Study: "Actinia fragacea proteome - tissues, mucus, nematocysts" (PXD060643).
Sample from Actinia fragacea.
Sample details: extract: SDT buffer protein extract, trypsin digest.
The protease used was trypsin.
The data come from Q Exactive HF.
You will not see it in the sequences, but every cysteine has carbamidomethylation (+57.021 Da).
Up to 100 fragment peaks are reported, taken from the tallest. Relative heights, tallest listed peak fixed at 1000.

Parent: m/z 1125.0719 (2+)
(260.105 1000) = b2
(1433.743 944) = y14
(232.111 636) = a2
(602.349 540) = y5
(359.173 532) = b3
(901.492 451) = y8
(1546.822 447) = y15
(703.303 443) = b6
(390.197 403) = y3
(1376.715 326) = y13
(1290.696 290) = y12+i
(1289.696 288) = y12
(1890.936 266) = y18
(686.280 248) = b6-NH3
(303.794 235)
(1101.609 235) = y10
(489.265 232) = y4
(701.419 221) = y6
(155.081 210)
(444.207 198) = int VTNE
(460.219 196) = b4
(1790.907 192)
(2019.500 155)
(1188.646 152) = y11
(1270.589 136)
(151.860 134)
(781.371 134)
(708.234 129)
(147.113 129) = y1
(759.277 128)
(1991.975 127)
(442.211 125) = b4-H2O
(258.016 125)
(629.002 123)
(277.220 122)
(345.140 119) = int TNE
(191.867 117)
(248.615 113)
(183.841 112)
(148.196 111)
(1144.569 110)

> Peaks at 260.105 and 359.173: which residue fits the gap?
Taking the difference yields 99.068, in agreement with valine (V), residue mass 99.068.

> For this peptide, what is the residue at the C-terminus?
The residue is lysine (K).

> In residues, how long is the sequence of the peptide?
Residues: 21.

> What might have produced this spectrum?
1. CVVTNELGSTSTVAEVLVNEK	high, 99%

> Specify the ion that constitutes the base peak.
At m/z 260.105 the ion is b2, which denotes the first 2 residues (CV), charge 1+.